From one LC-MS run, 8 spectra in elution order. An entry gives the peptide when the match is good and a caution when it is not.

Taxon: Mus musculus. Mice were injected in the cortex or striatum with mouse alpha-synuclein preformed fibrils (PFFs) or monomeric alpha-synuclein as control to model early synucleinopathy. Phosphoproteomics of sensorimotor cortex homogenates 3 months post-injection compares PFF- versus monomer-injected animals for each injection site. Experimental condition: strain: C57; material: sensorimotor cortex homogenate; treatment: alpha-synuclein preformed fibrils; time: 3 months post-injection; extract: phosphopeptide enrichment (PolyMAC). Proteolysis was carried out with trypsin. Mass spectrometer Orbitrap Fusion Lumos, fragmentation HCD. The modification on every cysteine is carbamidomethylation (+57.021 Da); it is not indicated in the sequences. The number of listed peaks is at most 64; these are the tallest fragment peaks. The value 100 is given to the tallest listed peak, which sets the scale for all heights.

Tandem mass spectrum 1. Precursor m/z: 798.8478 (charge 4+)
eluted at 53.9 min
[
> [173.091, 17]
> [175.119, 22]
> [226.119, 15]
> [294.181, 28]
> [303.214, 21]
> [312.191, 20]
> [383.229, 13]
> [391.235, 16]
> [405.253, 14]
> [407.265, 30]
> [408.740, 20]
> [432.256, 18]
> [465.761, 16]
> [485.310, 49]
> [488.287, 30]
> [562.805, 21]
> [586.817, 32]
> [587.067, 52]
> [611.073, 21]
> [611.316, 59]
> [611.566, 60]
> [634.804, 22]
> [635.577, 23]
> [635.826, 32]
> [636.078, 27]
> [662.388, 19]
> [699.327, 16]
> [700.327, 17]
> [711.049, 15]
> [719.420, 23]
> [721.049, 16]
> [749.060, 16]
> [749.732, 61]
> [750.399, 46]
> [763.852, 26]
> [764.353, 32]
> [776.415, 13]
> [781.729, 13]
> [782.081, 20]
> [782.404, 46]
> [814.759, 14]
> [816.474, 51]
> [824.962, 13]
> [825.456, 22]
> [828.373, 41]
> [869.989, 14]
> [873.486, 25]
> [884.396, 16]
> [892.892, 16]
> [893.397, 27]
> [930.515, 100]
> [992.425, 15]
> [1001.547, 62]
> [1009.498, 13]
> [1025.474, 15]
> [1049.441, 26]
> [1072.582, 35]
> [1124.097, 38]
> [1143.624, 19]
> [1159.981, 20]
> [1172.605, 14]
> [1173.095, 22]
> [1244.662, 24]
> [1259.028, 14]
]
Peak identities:
ion	m/z
b2	173.09
y1	175.12
y2	303.21
y3	432.26
y10²⁺	634.80
y11²⁺	699.33
y12²⁺	763.85
y12²⁺ iso1	764.35
y13²⁺	828.37
y14²⁺	892.89
y14²⁺ iso1	893.40
y16-NH3²⁺	992.43
y8	1025.47
y17-H2O²⁺	1049.44
Candidate: TAPPVLPTGY(+79.97)DSEEEEESRPMSYDEKR
Estimated confidence: 50%
Close rivals: TAPPVLPTGYDS(+79.97)EEEEESRPMSYDEKR (confidence 30%); TAPPVLPT(+79.97)GYDSEEEEESRPMSYDEKR (confidence 5%)
Organism: Mus musculus | Measured neutral mass: 3191.362 Da

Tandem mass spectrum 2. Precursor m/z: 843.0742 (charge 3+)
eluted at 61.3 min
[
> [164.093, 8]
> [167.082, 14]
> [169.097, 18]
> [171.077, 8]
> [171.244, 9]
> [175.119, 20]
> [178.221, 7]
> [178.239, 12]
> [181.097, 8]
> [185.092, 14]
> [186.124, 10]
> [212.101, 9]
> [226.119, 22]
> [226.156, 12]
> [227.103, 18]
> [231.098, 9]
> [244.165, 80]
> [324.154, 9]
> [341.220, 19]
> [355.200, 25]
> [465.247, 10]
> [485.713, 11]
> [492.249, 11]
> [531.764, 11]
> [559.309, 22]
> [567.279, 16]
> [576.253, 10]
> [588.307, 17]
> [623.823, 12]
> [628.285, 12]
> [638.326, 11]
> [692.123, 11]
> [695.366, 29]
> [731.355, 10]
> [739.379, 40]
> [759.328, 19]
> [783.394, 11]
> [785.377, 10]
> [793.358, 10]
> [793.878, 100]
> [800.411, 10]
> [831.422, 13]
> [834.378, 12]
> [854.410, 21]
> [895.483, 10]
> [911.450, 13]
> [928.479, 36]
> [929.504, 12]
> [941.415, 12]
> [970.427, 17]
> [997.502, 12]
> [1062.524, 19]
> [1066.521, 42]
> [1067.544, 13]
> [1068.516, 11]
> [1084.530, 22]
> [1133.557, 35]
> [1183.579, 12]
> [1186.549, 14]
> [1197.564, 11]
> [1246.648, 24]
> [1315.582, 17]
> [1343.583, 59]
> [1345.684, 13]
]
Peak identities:
ion	m/z
y1	175.12
y3²⁺	181.10
internal PPE	324.15
b5-NH3	492.25
b10²⁺	531.76
b11²⁺	567.28
y5	588.31
b12²⁺	623.82
b6	638.33
b7	739.38
y8	831.42
y9-NH3	911.45
y9	928.48
y10-H3PO4	997.50
b10	1062.52
y11-H3PO4	1084.53
b11	1133.56
b12	1246.65
b13	1345.68
Candidate: RGTPPETPPEALVSS(+79.97)PGSVVQADR
Estimated confidence: 85%
Organism: Mus musculus | Measured neutral mass: 2526.201 Da

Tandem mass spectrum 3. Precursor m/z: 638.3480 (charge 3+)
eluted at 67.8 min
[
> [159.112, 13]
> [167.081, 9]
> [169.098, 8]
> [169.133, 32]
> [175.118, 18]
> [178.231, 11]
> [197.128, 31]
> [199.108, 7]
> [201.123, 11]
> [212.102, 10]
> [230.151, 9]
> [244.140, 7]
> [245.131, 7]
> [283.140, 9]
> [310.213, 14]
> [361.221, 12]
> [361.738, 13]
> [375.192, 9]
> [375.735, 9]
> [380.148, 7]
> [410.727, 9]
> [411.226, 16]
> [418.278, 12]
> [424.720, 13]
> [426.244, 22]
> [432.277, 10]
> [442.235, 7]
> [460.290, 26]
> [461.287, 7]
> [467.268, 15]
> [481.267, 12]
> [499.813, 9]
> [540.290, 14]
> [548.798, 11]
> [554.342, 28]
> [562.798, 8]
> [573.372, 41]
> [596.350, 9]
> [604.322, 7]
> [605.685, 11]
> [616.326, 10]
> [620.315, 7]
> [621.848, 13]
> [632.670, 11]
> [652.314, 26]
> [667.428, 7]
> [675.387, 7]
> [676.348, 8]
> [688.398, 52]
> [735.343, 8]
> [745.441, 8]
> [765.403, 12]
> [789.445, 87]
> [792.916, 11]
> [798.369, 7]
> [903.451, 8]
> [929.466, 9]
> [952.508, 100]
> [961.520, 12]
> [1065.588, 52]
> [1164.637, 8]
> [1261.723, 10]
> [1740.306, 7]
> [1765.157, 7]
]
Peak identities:
ion	m/z
internal PV-CO	169.13
y1	175.12
internal PV	197.13
b2	244.14
internal PVL	310.21
y3	361.22
b6²⁺	375.19
b7-H3PO4²⁺	375.74
b7²⁺	424.72
b4-H3PO4	426.24
b8-H3PO4²⁺	432.28
y4	460.29
b8²⁺	481.27
b5-H3PO4	554.34
b9²⁺	562.80
y5	573.37
b10-H2O²⁺	604.32
parent-H3PO4³⁺	605.69
b11-H3PO4²⁺	621.85
parent-NH3³⁺	632.67
b5	652.31
y6	688.40
y7	789.45
y8	952.51
b8	961.52
y9	1065.59
y11	1261.72
Candidate: SRS(+79.97)LKPVLYTDLVVSR
Estimated confidence: 85%
Close rivals: S(+79.97)RSLKPVLYTDLVVSR (confidence 10%)
Organism: Mus musculus | Measured neutral mass: 1912.022 Da

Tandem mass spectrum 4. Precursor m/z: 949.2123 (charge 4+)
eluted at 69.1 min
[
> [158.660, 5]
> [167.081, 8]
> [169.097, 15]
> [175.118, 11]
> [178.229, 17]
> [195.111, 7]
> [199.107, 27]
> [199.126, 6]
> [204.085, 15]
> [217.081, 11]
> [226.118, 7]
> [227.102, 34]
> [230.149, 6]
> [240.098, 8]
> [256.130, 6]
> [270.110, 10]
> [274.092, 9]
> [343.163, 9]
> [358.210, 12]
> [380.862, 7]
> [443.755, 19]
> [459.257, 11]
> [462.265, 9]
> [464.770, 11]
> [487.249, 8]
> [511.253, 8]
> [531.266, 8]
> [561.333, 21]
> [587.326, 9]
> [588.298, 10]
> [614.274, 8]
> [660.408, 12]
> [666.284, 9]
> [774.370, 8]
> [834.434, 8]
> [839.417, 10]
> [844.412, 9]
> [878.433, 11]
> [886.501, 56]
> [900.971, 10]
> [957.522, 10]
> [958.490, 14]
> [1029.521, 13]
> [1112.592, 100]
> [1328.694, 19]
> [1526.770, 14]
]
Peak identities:
ion	m/z
internal PA	169.10
y1	175.12
internal TP	199.11
internal SE	217.08
internal EP	227.10
internal GTP	256.13
internal GPD	270.11
y8²⁺	443.76
a5	459.26
y4	462.27
b5	487.25
internal PGLQD	511.25
y5	561.33
y6	660.41
y8	886.50
y10	1112.59
y12	1328.69
y14	1526.77
Candidate: AKEGTPGLQDS(+79.97)PVAASPALQGPDPTSEPEPEVVVTSR
Estimated confidence: 55%
Close rivals: AKEGTPGLQDSPVAAS(+79.97)PALQGPDPTSEPEPEVVVTSR (confidence 30%)
Organism: Mus musculus | Measured neutral mass: 3792.820 Da

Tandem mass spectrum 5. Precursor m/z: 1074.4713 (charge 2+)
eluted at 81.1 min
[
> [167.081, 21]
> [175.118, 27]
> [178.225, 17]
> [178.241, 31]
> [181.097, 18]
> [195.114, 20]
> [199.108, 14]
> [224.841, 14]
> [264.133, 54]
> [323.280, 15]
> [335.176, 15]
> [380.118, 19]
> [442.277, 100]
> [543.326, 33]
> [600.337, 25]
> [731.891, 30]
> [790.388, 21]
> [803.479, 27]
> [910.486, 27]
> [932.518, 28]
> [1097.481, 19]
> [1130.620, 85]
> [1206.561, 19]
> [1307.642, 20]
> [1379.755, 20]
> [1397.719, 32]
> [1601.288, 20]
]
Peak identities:
ion	m/z
y1	175.12
internal PT-H2O	181.10
internal PT	199.11
y4	442.28
y5	543.33
y7	803.48
y8	932.52
y10	1130.62
Candidate: DSAPTT(+79.97)PTS(+79.97)PTEFLTPGLR
Estimated confidence: 25%
Close rivals: DSAPT(+79.97)TPTS(+79.97)PTEFLTPGLR (confidence 15%); DS(+79.97)APTTPTS(+79.97)PTEFLTPGLR (confidence 15%); DS(+79.97)APTT(+79.97)PTSPTEFLTPGLR (confidence 15%)
Measured neutral mass: 2146.928 Da

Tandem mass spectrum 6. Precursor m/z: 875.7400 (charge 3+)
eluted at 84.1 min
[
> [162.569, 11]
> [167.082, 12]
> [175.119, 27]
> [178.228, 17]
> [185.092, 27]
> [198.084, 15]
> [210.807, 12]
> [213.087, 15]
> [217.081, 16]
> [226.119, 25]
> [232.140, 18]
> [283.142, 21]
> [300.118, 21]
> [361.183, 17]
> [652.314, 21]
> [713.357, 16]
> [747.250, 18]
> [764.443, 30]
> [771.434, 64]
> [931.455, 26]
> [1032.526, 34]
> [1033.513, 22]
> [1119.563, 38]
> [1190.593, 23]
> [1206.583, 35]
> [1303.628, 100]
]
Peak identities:
ion	m/z
y1	175.12
a2	185.09
b2	213.09
y2	232.14
b3	300.12
y3	361.18
y12²⁺	652.31
y7	771.43
y8	931.46
y11	1206.58
y12	1303.63
Candidate: DPSMS(+79.97)PLGAATLTPSSTCPSLIEGR
Estimated confidence: 75%
Close rivals: DPSMSPLGAAT(+79.97)LTPSSTCPSLIEGR (confidence 5%); DPSMSPLGAATLT(+79.97)PSSTCPSLIEGR (confidence 5%)
Organism: Mus musculus | Measured neutral mass: 2624.198 Da

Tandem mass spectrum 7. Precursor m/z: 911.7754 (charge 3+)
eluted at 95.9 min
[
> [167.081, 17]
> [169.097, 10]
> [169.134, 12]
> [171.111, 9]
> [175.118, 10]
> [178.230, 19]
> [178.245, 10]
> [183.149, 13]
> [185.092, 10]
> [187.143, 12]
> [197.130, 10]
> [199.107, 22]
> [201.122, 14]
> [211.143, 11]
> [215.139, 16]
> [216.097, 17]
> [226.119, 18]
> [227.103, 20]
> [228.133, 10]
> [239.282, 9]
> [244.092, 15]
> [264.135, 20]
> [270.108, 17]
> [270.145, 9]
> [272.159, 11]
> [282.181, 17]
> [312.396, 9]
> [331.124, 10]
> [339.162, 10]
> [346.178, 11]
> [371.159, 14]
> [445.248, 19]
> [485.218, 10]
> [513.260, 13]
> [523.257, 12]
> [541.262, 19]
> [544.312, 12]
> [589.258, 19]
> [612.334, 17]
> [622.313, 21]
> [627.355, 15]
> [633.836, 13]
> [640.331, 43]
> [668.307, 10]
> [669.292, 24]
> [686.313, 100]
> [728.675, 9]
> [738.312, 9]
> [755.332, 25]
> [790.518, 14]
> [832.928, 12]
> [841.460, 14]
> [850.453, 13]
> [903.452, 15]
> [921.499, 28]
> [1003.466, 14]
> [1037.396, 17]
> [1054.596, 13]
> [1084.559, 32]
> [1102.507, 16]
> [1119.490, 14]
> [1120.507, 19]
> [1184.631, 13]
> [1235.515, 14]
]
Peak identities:
ion	m/z
internal PS-H2O	167.08
internal VP-CO	169.13
internal GL	171.11
internal PL-CO	183.15
internal PS	185.09
internal TL-CO	187.14
internal VP	197.13
internal TP	199.11
internal VT	201.12
internal PL	211.14
internal TL	215.14
internal SQ	216.10
y2-NH3	244.09
b3	270.11
internal TGL	272.16
internal PLA	282.18
y3-NH3	331.12
b4	371.16
internal PLAY	445.25
b6-H2O	523.26
b6	541.26
internal PLAYV	544.31
y6	589.26
a7	612.33
b7-H2O	622.31
b7	640.33
y7-H2O	668.31
y7-NH3	669.29
y7	686.31
y8-H3PO4	755.33
b9	850.45
b10	921.50
y10	1037.40
b11	1084.56
y12	1235.52
Candidate: GPDTGLVPLAYVTLTPTPSS(+79.97)PPGSSQN
Estimated confidence: 65%
Close rivals: GPDTGLVPLAYVTLTPTPS(+79.97)SPPGSSQN (confidence 5%); GPDTGLVPLAYVTLTPT(+79.97)PSSPPGSSQN (confidence 5%); GPDTGLVPLAYVTLT(+79.97)PTPSSPPGSSQN (confidence 5%)
Organism: Mus musculus | Measured neutral mass: 2732.304 Da

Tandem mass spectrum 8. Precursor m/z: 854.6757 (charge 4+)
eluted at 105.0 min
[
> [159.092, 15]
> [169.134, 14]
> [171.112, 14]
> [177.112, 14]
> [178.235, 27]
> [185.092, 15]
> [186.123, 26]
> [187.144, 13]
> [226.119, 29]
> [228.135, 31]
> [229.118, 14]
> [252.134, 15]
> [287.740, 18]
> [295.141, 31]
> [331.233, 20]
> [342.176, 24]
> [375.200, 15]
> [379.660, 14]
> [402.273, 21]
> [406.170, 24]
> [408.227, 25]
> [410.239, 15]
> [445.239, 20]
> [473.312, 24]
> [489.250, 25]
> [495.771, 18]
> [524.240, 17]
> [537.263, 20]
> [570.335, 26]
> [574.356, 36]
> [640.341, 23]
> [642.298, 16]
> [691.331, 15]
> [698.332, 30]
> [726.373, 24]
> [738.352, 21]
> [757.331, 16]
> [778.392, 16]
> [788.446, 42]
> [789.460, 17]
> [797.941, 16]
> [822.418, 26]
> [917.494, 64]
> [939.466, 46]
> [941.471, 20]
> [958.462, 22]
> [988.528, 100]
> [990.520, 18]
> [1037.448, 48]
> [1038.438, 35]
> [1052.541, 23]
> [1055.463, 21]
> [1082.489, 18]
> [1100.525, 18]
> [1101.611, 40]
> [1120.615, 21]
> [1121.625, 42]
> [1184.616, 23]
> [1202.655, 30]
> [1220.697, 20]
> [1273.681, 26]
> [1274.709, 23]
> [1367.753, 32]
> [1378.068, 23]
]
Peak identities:
ion	m/z
y3	331.23
y4	402.27
internal PQLA	410.24
y5	473.31
b5	570.34
y6	574.36
b6-NH3	640.34
b13²⁺	698.33
y8	788.45
y16-NH3²⁺	797.94
y9	917.49
y10	988.53
b10-H2O	1037.45
b10-NH3	1038.44
b10	1055.46
y11	1101.61
b12-H3PO4	1184.62
y12	1202.66
y13	1273.68
Candidate: RLSNVSSS(+79.97)GSINLLES(+79.97)PQLATLAEDVTAALAK
Estimated confidence: 25%
Close rivals: RLSNVSS(+79.97)SGSINLLES(+79.97)PQLATLAEDVTAALAK (confidence 25%); RLSNVS(+79.97)SSGSINLLES(+79.97)PQLATLAEDVTAALAK (confidence 20%); RLSNVSSSGS(+79.97)INLLES(+79.97)PQLATLAEDVTAALAK (confidence 10%)
Organism: Mus musculus | Measured neutral mass: 3414.674 Da